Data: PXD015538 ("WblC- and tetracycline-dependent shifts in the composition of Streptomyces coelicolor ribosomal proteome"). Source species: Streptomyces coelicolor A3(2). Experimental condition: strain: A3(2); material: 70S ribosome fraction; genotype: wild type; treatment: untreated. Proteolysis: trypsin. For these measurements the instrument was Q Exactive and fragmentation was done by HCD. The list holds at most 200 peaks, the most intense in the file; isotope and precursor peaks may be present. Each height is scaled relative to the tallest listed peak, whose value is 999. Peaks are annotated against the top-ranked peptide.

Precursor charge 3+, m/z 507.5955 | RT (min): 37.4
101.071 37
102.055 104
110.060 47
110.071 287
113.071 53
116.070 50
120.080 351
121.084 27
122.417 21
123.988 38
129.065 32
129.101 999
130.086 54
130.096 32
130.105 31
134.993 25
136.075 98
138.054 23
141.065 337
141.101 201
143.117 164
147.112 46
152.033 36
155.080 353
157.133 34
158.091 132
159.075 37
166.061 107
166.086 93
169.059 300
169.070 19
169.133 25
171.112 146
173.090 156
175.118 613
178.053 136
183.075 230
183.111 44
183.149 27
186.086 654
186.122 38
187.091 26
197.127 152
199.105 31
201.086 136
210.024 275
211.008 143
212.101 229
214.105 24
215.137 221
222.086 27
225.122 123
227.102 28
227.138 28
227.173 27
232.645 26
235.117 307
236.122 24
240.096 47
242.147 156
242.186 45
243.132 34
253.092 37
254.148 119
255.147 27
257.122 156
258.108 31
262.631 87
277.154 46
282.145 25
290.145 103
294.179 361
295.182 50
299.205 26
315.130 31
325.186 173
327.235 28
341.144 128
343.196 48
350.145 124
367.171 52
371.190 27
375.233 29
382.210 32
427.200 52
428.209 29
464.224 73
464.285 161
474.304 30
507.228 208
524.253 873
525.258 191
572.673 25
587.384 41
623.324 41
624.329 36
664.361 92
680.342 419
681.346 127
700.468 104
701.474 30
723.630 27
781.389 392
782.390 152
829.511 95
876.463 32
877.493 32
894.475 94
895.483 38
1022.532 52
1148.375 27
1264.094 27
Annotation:
175.118,y1 +R
290.145,y2 +D
427.200,y3 +H
214.105,y3^2+
524.253,y4 +P
262.631,y4^2+
623.324,y5 +V
680.342,y6 +G
781.389,y7 +T
894.475,y8 +L
1022.532,y10 +GA
186.086,b2 +AN
257.122,b3 +A
876.463,y8-H2O
169.059,b2-NH3
240.096,b3-NH3
158.091,a2
242.147,int LGA
254.148,int GVP
315.130,int NAE
343.196,int GALT
350.145,int PHD
371.190,int AELG
428.209,int NAEL
102.055,Imm-E
110.071,Imm-H
187.091,b2 iso1
525.258,y4 iso1
681.346,y6 iso1
782.390,y7 iso1
895.483,y8 iso1
What it could be: {"ANAELGALTGVPHDR": "99%"}
Formula: C64H105N21O22 | Calculated mass: 1519.7743 Da | Precursor mass error: -6.3 ppm | Explained intensity: 41% | Backbone bonds with an ion: 11 of 14 | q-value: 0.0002 | From protein: Ribonuclease J (rnj, O86842) | Organism: Streptomyces coelicolor | Precursor neutral mass: 1519.765 Da | Residues the ladder does not order: A1-N2, E4-L5, G6-A7